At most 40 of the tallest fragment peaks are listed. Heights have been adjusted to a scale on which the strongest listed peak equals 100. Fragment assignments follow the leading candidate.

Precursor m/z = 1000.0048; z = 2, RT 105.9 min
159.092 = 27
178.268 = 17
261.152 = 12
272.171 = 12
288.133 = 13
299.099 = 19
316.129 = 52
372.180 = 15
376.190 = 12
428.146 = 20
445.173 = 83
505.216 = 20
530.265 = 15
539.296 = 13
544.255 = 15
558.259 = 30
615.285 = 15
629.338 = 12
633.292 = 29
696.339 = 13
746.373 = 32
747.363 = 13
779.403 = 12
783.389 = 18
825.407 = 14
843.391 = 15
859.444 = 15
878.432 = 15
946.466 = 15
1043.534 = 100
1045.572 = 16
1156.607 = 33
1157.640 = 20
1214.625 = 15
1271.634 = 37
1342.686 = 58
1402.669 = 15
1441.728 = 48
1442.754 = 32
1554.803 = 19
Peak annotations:
y2 +NK: 261.152
y4 +ED: 505.216
y5 +Q: 633.292
y6 +L: 746.373
y7 +L: 859.444
y8 +S: 946.466
y9 +P: 1043.534
y10 +L: 1156.607
y11 +D: 1271.634
y12 +A: 1342.686
y13 +V: 1441.728
b2 +WE: 316.129
b3 +E: 445.173
b4 +I: 558.259
b7 +VAD: 843.391
y5-H2O: 615.285
a2: 288.133
immonium W: 159.092
Interpretation: WEEIVADLPSLLQEDNK
Estimated confidence: 99%
Other candidates: n/a
Mods: none
Theoretical neutral mass: 1997.9946 Da
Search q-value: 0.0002
Order taken from the database: W1-E2, E14-D15, N16-K17

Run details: Experimental condition: organism: Saccharomyces cerevisiae. Cleaved with trypsin. The peptide ions were fragmented by HCD.